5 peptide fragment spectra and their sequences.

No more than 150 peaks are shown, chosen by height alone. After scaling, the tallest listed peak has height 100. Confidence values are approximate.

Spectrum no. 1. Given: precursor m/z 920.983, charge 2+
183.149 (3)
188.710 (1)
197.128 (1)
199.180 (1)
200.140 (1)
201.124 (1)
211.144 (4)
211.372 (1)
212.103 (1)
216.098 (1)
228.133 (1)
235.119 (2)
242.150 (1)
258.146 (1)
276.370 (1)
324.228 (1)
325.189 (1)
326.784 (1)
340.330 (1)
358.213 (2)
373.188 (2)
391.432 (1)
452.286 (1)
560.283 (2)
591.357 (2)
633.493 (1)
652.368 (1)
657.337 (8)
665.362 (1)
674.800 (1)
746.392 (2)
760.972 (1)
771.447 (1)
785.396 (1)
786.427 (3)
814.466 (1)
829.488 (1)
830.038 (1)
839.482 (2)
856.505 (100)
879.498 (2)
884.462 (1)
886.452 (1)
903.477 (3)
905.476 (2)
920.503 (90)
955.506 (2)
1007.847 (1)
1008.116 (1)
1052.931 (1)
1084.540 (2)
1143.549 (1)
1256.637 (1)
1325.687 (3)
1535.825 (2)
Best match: SAFPLLQEAVQPHIGSF
Match confidence: 90%
Modifications: none | Molecular formula: C86H129N21O24 | Cleavages seen: 8 of 16 | Organism: Saccharomyces cerevisiae
Fragment ions:
y5	560.283
y6	657.337
y7	785.396
y8	884.462
y9	955.506
y10	1084.540
y12	1325.687
y14	1535.825

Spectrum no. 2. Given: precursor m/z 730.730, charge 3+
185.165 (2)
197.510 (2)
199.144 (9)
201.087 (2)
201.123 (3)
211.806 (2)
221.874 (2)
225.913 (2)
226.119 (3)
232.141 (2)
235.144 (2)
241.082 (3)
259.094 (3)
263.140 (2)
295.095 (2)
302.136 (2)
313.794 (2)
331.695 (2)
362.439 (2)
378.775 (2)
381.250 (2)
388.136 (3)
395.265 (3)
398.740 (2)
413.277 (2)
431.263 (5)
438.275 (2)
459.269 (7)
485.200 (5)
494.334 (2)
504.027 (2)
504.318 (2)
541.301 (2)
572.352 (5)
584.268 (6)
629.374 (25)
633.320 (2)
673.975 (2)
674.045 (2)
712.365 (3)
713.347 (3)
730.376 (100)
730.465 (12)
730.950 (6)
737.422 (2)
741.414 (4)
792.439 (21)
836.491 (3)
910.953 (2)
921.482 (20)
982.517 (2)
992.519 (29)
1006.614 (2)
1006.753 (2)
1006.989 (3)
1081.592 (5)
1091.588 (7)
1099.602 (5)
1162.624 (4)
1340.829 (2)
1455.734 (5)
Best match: VVLTVNDLSSAVAEYGLNIGR
Match confidence: 99%
Modifications: none | Molecular formula: C96H160N26O32 | Cleavages seen: 12 of 20 | Organism: Saccharomyces cerevisiae
Fragment ions:
b2	199.144
int AE	201.087
int TV	201.123
y2	232.141
b4-H2O	395.265
b4	413.277
y4	459.269
b5-H2O	494.334
y5	572.352
y6	629.374
b7	741.414
y7	792.439
b8-H2O	836.491
y8	921.482
y9	992.519
b11-H2O	1081.592
y10	1091.588
b11	1099.602
y11	1162.624

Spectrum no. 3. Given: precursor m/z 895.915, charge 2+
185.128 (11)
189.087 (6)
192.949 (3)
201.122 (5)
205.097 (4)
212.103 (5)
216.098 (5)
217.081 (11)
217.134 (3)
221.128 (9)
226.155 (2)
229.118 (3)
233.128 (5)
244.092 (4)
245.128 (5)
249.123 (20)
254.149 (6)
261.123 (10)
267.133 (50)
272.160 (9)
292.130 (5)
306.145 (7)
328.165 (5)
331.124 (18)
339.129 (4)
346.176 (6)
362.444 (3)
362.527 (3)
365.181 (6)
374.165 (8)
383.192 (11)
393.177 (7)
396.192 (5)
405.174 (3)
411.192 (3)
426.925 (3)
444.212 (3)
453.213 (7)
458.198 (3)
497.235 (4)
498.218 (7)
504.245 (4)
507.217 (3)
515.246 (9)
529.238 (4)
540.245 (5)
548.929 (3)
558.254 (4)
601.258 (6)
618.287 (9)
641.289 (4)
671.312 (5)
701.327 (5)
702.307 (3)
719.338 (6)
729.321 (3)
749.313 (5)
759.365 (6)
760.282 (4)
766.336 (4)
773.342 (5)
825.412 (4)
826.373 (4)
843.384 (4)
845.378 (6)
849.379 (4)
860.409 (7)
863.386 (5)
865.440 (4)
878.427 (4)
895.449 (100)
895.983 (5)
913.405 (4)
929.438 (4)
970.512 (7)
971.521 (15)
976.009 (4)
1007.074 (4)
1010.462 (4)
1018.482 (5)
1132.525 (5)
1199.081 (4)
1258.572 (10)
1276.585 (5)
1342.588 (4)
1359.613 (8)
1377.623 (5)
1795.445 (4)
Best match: ALSENPFTSANTSGFTF
Match confidence: 99%
Modifications: none | Molecular formula: C80H115N19O28 | Cleavages seen: 10 of 16 | Organism: Saccharomyces cerevisiae
Fragment ions:
b2	185.128
int TS	189.087
int LS	201.122
int GF	205.097
int NP	212.103
int NT	216.098
int SE	217.081
int PF-CO	217.134
int EN	244.092
int PF	245.128
y2-H2O	249.123
b3-H2O	254.149
y2	267.133
b3	272.160
int SGF	292.130
int GFT	306.145
int PFT-H2O	328.165
int SEN	331.124
int PFT	346.176
int TSAN	374.165
b4-H2O	383.192
int TSGF	393.177
y3-H2O	396.192
y4-H2O	453.213
b5-H2O	497.235
b5-NH3	498.218
int PFTSA	504.245
b5	515.246
y5-H2O	540.245
y5	558.254
int PFTSAN	618.287
y6-H2O	641.289
b7	759.365
y7	773.342
y8-H2O	826.373
b8-NH3	843.384
b8	860.409
y9-H2O	913.405
b9-H2O	929.438
b10	1018.482
b11	1132.525
y12-H2O	1258.572
y12	1276.585
b14-H2O	1359.613
b14	1377.623

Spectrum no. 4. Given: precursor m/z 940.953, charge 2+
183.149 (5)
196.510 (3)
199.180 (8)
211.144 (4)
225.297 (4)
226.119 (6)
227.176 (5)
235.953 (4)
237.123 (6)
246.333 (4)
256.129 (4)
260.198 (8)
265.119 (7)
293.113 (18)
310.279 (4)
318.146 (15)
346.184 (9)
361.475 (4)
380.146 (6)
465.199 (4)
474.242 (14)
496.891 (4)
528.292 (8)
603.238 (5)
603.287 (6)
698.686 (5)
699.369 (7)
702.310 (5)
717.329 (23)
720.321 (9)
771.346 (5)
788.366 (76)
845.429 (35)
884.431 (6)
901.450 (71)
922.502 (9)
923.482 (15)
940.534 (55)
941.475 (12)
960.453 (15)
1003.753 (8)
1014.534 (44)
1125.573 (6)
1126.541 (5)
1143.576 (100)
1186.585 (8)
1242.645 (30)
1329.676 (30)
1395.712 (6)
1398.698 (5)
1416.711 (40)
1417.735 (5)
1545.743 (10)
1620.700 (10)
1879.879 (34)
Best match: ATYESSVEIIANEQGNR
Match confidence: 99%
Modifications: none | Molecular formula: C78H125N23O31 | Cleavages seen: 12 of 16
Fragment ions:
int II-CO	199.180
int II	227.176
int TY-CO	237.123
int TY	265.119
int YE	293.113
b3-H2O	318.146
y3	346.184
int YES	380.146
b4	465.199
y4	474.242
y5	603.287
y6	717.329
b7-H2O	720.321
y7-NH3	771.346
y7	788.366
y8-NH3	884.431
y8	901.450
y9	1014.534
y10-H2O	1125.573
y10-NH3	1126.541
y10	1143.576
y11	1242.645
y12	1329.676
y13-H2O	1398.698
y13	1416.711
y14	1545.743

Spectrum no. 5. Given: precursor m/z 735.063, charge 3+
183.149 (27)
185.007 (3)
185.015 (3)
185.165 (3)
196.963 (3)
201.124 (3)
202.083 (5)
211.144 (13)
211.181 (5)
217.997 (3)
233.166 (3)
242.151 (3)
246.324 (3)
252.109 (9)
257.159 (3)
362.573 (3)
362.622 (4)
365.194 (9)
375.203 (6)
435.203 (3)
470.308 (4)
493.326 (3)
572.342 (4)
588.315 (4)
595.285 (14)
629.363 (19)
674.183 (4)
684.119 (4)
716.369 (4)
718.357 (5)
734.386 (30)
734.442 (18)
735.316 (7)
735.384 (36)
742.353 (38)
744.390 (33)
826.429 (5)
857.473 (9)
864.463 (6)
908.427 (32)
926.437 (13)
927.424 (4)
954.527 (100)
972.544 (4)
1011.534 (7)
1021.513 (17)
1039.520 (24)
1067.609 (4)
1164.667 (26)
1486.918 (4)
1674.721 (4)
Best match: NHITEFPSIPLPIN(deam)GPITNK
Match confidence: 99%
Modifications: deamidation on N14 | Molecular formula: C101H159N25O30 | Cleavages seen: 12 of 19 | Organism: Saccharomyces cerevisiae
Fragment ions:
int IP-CO	183.149
int SI	201.124
int IP	211.144
b2	252.109
b3	365.194
y5	572.342
b5	595.285
y6	629.363
b6	742.353
y7	744.390
y8	857.473
b8-H2O	908.427
b8	926.437
y9	954.527
b9-H2O	1021.513
b9	1039.520
y10	1067.609
y11	1164.667

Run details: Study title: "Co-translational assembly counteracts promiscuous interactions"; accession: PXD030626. Organism(s): Saccharomyces cerevisiae. Proteolytic enzyme: trypsin. Mass spectrometer used: Orbitrap Fusion Lumos. Fragment m/z values are singly charged equivalents where a charge could be assigned, and as recorded otherwise.